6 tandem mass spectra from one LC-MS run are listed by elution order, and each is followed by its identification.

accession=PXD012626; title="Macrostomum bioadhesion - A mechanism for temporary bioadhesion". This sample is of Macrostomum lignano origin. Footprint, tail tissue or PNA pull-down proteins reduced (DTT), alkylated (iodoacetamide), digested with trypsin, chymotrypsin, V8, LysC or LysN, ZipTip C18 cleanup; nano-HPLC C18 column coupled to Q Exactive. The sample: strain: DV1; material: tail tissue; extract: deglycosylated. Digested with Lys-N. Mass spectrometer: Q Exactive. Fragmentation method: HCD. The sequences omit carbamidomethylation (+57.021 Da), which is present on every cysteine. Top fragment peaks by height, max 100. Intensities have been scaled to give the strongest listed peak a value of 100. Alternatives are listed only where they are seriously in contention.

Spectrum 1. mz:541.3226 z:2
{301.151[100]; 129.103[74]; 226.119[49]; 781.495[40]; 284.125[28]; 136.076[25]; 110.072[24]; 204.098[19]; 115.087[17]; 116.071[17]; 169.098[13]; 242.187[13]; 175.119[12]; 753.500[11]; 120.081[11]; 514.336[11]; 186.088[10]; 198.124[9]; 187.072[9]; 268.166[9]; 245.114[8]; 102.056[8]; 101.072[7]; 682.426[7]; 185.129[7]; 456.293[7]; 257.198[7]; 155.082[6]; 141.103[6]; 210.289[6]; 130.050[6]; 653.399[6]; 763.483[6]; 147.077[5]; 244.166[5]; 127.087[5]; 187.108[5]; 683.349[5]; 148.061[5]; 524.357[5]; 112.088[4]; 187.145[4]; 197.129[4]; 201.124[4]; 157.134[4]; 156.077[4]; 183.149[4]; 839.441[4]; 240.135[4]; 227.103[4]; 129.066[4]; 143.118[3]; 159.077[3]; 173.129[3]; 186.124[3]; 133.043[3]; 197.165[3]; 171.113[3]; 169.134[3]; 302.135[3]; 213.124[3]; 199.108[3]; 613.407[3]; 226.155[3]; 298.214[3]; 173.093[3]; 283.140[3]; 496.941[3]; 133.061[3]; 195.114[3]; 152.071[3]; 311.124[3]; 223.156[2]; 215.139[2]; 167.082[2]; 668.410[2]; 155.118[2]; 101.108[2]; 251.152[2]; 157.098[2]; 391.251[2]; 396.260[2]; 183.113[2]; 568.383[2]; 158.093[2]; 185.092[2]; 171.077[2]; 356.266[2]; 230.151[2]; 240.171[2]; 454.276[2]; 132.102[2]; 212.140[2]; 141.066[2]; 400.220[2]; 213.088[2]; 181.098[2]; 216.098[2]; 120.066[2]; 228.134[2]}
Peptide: KKGSLPAVPQG (confidence 0.99)
Precursor error: +1.4 ppm
Protein's organism: Macrostomum lignano
Neutral mass: 1080.631 Da
Ions assigned: 204.098: y2, 301.151: y3, 400.220: y4, 257.198: b2, 514.336: b5, 682.426: b7, 781.495: b8, 391.251: b8++, 186.088: y2-H2O, 187.072: y2-NH3, 283.140: y3-H2O, 284.125: y3-NH3, 240.171: b2-NH3, 763.483: b8-H2O, 101.108: a1, 753.500: a8, 268.166: int. PAV, 101.072: immonium Q

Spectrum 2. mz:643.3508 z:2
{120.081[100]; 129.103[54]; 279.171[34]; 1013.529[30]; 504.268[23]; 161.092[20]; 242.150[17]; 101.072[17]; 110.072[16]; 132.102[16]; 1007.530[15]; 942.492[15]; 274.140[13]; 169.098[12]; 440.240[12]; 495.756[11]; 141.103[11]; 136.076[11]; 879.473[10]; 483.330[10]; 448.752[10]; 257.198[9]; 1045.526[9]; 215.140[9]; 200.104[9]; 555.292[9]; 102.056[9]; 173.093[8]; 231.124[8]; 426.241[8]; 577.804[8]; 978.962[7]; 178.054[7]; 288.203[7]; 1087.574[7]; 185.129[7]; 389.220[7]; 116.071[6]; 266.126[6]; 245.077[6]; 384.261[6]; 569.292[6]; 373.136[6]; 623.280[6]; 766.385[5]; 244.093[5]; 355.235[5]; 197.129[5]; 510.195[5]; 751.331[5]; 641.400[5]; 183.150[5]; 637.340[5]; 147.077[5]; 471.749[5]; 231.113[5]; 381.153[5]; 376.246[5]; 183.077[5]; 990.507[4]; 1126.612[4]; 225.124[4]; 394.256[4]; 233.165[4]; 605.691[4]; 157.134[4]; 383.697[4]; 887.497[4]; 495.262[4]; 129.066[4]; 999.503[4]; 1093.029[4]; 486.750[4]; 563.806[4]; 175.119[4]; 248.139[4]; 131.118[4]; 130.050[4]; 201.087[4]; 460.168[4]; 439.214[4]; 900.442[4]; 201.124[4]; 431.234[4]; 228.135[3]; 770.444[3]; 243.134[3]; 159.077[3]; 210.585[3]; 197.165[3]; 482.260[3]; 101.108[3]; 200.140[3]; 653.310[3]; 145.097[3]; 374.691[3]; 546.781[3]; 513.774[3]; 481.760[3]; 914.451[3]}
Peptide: KKHQDELQFL (confidence 0.99)
Precursor error: +3.4 ppm
Neutral mass: 1284.687 Da
Ions assigned: 132.102: y1, 279.171: y2, 257.198: b2, 394.256: b3, 637.340: b5, 766.385: b6, 383.697: b6++, 879.473: b7, 440.240: b7++, 1007.530: b8, 504.268: b8++, 577.804: b9++, 389.220: y3-H2O, 376.246: b3-H2O, 374.691: b6-H2O++, 431.234: b7-H2O++, 990.507: b8-NH3, 495.262: b8-H2O++, 495.756: b8-NH3++, 569.292: b9-NH3++, 101.108: a1, 373.136: int. QDE, 381.153: int. HQD, 510.195: int. HQDE, 101.072: immonium Q, 102.056: immonium E, 110.072: immonium H, 120.081: immonium F

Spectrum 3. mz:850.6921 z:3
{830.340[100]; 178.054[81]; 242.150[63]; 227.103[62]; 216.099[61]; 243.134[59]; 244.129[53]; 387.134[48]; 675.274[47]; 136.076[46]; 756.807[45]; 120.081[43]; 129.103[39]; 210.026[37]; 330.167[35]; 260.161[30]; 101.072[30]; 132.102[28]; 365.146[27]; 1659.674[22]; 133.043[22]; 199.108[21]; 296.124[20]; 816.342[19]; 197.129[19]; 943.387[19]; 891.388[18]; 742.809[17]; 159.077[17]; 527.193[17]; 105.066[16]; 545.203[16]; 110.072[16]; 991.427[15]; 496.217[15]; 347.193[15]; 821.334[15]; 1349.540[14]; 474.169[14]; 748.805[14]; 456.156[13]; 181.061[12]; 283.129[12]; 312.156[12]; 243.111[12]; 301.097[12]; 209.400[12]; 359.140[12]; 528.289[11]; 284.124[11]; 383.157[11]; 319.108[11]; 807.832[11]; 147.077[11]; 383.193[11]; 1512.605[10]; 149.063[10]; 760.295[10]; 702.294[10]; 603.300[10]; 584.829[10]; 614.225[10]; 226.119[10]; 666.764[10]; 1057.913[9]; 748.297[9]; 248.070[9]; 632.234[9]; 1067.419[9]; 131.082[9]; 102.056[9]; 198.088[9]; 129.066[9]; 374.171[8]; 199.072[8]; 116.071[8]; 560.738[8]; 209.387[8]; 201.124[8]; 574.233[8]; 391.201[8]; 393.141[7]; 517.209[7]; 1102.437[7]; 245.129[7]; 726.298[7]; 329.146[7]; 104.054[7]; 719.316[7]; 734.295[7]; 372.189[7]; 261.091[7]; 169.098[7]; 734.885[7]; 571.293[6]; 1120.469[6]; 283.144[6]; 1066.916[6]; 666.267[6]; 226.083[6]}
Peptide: KARGDTCSDENDYFPECSASQL (confidence 0.99)
Precursor error: +4.3 ppm
Neutral mass: 2549.054 Da
Ions assigned: 132.102: y1, 260.161: y2, 347.193: y3, 891.388: y8, 528.289: b5, 991.427: b9, 496.217: b9++, 1120.469: b10, 560.738: b10++, 1349.540: b12, 675.274: b12++, 1512.605: b13, 756.807: b13++, 1659.674: b14, 830.340: b14++, 943.387: b16++, 1066.916: b18++, 1102.437: b19++, 242.150: y2-H2O, 243.134: y2-NH3, 330.167: y3-NH3, 666.267: b12-H2O++, 666.764: b12-NH3++, 748.297: b13-NH3++, 821.334: b14-H2O++, 1057.913: b18-H2O++, 301.097: int. CSA-H2O, 319.108: int. CSA, 374.171: int. FPE, 387.134: int. PEC, 393.141: int. NDY, 474.169: int. PECS, 545.203: int. PECSA, 632.234: int. PECSAS, 101.072: immonium Q, 102.056: immonium E, 120.081: immonium F, 133.043: immonium C(cam), 136.076: immonium Y, 748.805: b13-NH3++ 13C, 1067.419: b18++ 13C

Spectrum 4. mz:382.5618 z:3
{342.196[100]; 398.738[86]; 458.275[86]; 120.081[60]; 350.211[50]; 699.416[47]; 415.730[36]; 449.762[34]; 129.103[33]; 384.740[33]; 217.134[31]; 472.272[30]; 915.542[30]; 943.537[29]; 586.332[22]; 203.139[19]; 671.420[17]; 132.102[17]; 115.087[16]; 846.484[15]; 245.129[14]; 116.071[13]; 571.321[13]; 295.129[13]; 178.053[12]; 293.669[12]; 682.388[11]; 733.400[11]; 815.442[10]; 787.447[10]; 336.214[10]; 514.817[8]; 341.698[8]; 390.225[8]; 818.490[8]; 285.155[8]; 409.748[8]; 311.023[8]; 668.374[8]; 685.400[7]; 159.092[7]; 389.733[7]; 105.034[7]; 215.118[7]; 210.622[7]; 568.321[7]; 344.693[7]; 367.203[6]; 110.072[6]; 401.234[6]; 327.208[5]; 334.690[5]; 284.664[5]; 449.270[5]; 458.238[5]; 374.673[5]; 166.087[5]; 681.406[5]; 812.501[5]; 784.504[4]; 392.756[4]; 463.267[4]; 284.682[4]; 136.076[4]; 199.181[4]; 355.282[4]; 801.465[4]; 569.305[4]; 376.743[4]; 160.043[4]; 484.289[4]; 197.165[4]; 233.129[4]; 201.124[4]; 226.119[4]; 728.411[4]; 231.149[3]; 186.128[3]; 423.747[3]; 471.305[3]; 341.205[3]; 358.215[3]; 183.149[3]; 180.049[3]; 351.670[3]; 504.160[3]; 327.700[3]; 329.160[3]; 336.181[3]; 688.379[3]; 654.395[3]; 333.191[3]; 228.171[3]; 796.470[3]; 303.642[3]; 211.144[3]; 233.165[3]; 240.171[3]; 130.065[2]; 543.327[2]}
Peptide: KSVRDLPFLA (confidence 0.99)
Precursor error: +2.7 ppm
Neutral mass: 1144.664 Da
Ions assigned: 203.139: y2, 350.211: y3, 471.305: b4, 586.332: b5, 293.669: b5++, 699.416: b6, 796.470: b7, 398.738: b7++, 943.537: b8, 472.272: b8++, 568.321: b5-H2O, 569.305: b5-NH3, 284.664: b5-H2O++, 285.155: b5-NH3++, 681.406: b6-H2O, 682.388: b6-NH3, 341.205: b6-H2O++, 341.698: b6-NH3++, 389.733: b7-H2O++, 390.225: b7-NH3++, 463.267: b8-H2O++, 671.420: a6, 915.542: a8, 358.215: int. LPF, 458.238: int. SVRD, 484.289: int. VRDL, 120.081: immonium F

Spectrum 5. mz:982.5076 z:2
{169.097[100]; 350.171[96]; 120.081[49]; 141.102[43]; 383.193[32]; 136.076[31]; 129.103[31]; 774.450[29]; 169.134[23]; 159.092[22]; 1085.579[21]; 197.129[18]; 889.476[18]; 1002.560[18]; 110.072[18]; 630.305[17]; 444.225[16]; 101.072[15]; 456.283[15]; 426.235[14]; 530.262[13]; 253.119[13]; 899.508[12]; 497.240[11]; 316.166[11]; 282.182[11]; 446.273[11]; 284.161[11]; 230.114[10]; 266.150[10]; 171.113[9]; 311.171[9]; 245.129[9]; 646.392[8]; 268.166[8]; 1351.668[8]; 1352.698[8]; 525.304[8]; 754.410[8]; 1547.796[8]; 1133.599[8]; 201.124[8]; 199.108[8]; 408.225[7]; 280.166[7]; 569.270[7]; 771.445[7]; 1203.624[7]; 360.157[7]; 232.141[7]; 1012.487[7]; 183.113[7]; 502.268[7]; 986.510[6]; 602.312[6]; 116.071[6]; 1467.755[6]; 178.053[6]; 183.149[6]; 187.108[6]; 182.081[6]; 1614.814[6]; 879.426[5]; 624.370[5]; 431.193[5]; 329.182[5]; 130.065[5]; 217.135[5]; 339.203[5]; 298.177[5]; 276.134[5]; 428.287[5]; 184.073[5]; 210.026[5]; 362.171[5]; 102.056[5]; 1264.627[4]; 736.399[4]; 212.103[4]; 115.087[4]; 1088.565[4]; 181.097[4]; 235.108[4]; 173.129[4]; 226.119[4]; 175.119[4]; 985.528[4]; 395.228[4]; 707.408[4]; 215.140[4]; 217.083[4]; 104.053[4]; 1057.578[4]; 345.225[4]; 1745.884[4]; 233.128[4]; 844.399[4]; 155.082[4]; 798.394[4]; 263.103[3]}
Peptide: KLDVPAFQWPAVDFPAY (confidence 0.99)
Precursor error: +6.4 ppm
Neutral mass: 1963.001 Da
Ions assigned: 182.081: y1, 253.119: y2, 350.171: y3, 497.240: y4, 879.426: y8, 456.283: b4, 624.370: b6, 771.445: b7, 899.508: b8, 1085.579: b9, 1467.755: b13, 235.108: y2-H2O, 339.203: b3-H2O, 754.410: b7-NH3, 428.287: a4, 1057.578: a9, 268.166: int. VPA, 316.166: int. PAF, 360.157: int. DFP, 362.171: int. VDF, 383.193: int. DVPA, 431.193: int. DFPA, 444.225: int. PAFQ, 530.262: int. PAVDF, 630.305: int. PAFQW, 101.072: immonium Q, 120.081: immonium F, 136.076: immonium Y, 159.092: immonium W

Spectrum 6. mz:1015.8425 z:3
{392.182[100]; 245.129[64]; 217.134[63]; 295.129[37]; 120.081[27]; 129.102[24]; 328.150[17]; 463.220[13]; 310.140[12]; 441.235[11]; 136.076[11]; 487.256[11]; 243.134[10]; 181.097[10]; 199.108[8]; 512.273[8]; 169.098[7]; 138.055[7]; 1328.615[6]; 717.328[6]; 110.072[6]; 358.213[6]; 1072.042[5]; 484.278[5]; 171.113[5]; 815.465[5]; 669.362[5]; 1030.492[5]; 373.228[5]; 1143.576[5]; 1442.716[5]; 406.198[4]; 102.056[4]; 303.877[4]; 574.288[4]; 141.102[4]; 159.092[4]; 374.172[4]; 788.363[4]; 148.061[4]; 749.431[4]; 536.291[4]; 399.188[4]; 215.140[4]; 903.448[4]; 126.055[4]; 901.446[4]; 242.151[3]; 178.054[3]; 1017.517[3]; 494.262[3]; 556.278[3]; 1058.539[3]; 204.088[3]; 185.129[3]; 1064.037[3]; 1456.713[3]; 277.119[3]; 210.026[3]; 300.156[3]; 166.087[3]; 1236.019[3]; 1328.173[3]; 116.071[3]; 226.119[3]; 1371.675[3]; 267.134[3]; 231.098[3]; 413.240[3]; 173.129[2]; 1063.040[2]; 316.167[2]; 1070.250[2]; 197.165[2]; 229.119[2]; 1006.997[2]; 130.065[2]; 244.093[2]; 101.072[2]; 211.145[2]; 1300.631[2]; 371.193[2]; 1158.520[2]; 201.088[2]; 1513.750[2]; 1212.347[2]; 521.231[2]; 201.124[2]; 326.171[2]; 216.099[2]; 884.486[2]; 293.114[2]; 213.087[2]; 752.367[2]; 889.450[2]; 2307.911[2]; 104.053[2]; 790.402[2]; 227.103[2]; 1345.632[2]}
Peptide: KMIYTDYENGLKPFLESIPTELAPFE (confidence 0.90)
Precursor error: -1.2 ppm
Neutral mass: 3044.506 Da
Ions assigned: 148.061: y1, 295.129: y2, 392.182: y3, 463.220: y4, 903.448: y8, 373.228: b3, 536.291: b4, 752.367: b6, 1158.520: b9, 1328.615: b11, 1456.713: b12, 1072.042: b18++, 277.119: y2-H2O, 374.172: y3-H2O, 1006.997: b17-NH3++, 1063.040: b18-H2O++, 1300.631: a11, 310.140: int. PTE-H2O, 316.167: int. APF, 328.150: int. PTE, 358.213: int. PFL, 441.235: int. IPTE, 487.256: int. PFLE, 512.273: int. PTELA, 574.288: int. PFLES, 102.056: immonium E, 104.053: immonium M, 120.081: immonium F, 136.076: immonium Y